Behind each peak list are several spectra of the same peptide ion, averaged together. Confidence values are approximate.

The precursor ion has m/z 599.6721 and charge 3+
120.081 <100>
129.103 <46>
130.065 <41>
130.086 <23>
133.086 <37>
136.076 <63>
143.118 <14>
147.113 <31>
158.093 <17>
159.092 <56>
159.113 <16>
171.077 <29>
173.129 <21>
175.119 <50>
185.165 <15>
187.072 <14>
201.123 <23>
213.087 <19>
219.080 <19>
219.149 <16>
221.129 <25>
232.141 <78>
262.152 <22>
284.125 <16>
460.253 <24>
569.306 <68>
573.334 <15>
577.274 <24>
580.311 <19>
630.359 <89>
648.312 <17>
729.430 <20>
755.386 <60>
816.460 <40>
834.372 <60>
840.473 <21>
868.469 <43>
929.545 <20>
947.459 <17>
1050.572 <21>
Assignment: RLPSDWLLSVGLIN[+0.9840]GR
Certainty: 0.99
Modifications: deamidation on N14; Calculated mass: 1795.9945 Da; Backbone bonds with an ion: 10 of 15; Order not fixed by the main ion series: R1-D5, I13-N14
Annotated peaks: 158.093 y1-NH3 | 159.092 immonium W | 173.129 int LS-CO | 175.119 y1 | 201.123 int LS | 232.141 y2 | 460.253 y4 | 569.306 b5 | 573.334 y5 | 630.359 y6 | 729.430 y7 | 755.386 b6 | 816.460 y8 | 840.473 a7 | 868.469 b7 | 929.545 y9 | 1050.572 b9-H2O

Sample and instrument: Sample: Escherichia coli. Fragmentation used: HCD.